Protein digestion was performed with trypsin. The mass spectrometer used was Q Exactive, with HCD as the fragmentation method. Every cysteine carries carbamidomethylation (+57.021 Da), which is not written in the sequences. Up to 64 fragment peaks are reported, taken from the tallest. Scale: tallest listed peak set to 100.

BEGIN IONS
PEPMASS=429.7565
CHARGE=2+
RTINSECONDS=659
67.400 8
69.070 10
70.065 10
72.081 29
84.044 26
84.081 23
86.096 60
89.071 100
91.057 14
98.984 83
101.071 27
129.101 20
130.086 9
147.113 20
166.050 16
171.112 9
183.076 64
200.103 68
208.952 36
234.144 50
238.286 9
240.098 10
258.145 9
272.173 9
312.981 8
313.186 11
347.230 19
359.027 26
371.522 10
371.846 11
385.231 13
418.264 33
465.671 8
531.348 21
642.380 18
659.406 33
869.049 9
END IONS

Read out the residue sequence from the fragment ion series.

The 2+ precursor at m/z 429.7565 corresponds to a neutral mass of 857.498 Da.

Reading from the C-terminal end, the y series starts at water plus a proton (19.018):
y1 147.113: +128.095 = K
y2 234.144: +87.031 = S
y3 347.230: +113.086 = L/I
y4 418.264: +71.034 = A
y5 531.348: +113.084 = L/I
y6 659.406: +128.058 = Q
From the end of the y ladder to the whole peptide (MH+): 199.10 = a gap (could be A + Q, in either order)

From these steps alone: {199.10}QLALSK. Each L may be isoleucine.

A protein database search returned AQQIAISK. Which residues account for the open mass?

AQ weighs 199.096, for the gap of 199.10.
Its calculated mass is 857.497 Da, and the precursor gives 857.498.

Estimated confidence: 99%
Fragment annotation:
* 84.044 = immonium Q-NH3
* 84.081 = immonium K-NH3
* 86.096 = immonium L/I
* 101.071 = immonium Q
* 129.101 = y1-H2O+
* 130.086 = y1-NH3+
* 147.113 = y1+
* 183.076 = b2-NH3+
* 200.103 = b2+
* 234.144 = y2+
* 313.186 = int QIA
* 347.230 = y3+
* 385.231 = y7-H2O++
* 418.264 = y4+
* 531.348 = y5+
* 642.380 = y6-NH3+
* 659.406 = y6+